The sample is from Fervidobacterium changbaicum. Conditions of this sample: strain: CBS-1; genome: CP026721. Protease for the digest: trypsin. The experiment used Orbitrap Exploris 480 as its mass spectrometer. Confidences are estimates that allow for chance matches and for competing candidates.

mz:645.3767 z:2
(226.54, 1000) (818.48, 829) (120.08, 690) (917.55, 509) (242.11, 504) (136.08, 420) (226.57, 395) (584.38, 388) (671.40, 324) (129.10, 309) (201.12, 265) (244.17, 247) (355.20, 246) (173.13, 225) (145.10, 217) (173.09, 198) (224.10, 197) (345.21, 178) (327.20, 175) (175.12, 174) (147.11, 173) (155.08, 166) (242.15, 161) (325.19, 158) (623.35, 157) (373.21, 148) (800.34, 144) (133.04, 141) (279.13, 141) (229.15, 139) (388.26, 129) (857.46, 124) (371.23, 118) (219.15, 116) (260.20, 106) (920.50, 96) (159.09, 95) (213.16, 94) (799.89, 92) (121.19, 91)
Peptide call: ATSLVFSPVQLK
Reliability: confident, 99%
Modifications: none; Calculated mass: 1288.7391 Da; Mass error: -0.2 ppm; Explained intensity: 60%; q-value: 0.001; Protein: Solute-binding protein family 3/N-terminal domain-containing protein (CBS1_06935, A0ABX5QSQ2); Observed mass: 1288.739 Da; Residues whose order the peaks leave open: A1-T2, S3-L4, P8-V9
Peak annotations: y7 = 818.48, Imm-F = 120.08, y8 = 917.55, b3-H2O = 242.11, y5 = 584.38, y6 = 671.40, y1-H2O = 129.10, internal SL = 201.12, b4-H2O = 355.20, internal SL-CO = 173.13, a2 = 145.10, b2 = 173.09, a4 = 345.21, y6-H2O 2+ = 327.20, y1 = 147.11, b2-H2O = 155.08, internal PVQ = 325.19, b4 = 373.21, y3 = 388.26, y3-NH3 = 371.23, y2 = 260.20